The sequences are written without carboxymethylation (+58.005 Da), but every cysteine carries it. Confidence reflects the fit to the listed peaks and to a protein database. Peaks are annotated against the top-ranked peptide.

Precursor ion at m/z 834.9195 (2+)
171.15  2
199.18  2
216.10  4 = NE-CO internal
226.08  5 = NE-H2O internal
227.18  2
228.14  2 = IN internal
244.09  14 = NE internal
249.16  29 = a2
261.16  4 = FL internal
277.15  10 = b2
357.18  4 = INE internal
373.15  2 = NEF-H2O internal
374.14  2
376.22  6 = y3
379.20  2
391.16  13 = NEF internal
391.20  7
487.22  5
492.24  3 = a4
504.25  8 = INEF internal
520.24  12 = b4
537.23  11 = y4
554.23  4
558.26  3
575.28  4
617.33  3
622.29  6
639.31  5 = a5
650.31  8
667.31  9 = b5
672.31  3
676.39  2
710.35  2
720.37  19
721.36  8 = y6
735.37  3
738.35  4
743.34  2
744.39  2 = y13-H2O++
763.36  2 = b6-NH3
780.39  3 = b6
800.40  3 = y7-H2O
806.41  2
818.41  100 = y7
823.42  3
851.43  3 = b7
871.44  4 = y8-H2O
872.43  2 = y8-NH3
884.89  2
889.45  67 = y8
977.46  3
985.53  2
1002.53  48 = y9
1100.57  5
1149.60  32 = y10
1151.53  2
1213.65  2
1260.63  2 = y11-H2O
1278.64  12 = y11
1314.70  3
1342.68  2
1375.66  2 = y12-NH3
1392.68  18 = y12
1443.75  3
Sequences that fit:
#1 YINEFLAPALCTQK | firm, 99%
Mods: only the fixed ones
Mass error: +0.9 ppm
Backbone bonds with an ion: 9 of 13
Protein's organism: Sus scrofa
Neutral mass: 1667.824 Da
Order not shown by the fragments: Y1-I2, A9-L10, T12-K14

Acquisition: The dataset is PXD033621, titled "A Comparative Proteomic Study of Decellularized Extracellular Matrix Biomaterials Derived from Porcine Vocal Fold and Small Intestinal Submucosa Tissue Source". Biological source: Sus scrofa. The sample: material: vocal fold; treatment: native (not decellularized). Proteins were proteolysed with trypsin. Data acquired on Orbitrap Fusion.